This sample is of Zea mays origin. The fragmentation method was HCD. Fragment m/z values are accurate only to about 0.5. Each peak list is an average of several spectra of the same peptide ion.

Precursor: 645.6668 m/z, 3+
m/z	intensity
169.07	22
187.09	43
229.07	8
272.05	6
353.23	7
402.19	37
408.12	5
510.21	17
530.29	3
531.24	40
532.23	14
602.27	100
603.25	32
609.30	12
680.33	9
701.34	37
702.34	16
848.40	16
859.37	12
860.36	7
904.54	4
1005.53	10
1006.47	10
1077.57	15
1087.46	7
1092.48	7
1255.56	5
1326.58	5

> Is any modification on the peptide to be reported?
No modification to report.

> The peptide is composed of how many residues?
It contains 18 residues.

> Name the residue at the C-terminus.
R (arginine).

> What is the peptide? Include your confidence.
* LDPAIVAYDEFVAEAVGR - 0.99

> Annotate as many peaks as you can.
b2 (229.07); y4 (402.19); b5 (510.21); y5 (531.24); y5+i (532.23); y6 (602.27); y6+i (603.25); b6 (609.30); b7 (680.33); y7 (701.34); y7+i (702.34); y8 (848.40); b10 (1087.46); y10 (1092.48); y11 (1255.56); y12 (1326.58)

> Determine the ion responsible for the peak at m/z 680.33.
m/z 680.33 = b7; the first 7 residues (LDPAIVA), charge 1+.